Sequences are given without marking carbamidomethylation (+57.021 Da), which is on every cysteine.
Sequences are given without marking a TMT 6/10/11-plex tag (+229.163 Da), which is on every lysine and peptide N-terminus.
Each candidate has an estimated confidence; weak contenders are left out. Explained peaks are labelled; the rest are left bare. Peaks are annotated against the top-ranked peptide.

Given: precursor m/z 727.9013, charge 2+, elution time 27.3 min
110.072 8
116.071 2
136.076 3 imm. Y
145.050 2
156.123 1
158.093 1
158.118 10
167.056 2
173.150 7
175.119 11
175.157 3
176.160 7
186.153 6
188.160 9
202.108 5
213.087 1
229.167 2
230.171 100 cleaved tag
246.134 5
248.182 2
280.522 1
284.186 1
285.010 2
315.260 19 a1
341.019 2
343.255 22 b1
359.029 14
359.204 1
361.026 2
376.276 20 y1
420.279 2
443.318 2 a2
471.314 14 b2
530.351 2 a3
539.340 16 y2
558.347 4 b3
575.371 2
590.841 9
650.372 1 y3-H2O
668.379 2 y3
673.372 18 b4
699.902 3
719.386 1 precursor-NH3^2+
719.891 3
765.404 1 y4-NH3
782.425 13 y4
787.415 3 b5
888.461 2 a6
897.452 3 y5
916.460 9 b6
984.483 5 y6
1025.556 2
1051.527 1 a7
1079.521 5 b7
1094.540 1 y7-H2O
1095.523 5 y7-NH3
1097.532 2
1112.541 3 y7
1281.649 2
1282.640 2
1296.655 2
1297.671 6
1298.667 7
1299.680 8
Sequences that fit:
1. IQSDNEYK (prob. 99%)
Mods: only the fixed ones; Calculated mass: 1453.7819 Da; Precursor mass error: +4.3 ppm; Matched intensity: 64%; Bond coverage: 7 of 7; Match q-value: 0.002; Protein: Nebulin (Neb, A0A571BF58); Species: Mus musculus; Termini: one end was not made by the enzyme

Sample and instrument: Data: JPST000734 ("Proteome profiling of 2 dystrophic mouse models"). Sample species: Mus musculus. Conditions of this sample: strain: C57BL/6 background; material: tibialis anterior muscle; health: mixed: healthy and Duchenne muscular dystrophy models; time: 80 weeks of age; multiplexed genotypes: wild type, mdx, mdx52 (3 mice each); fraction: IEF fraction 45. The peptides come from proteins digested with trypsin. MS/MS on Q Exactive, fragmentation by HCD.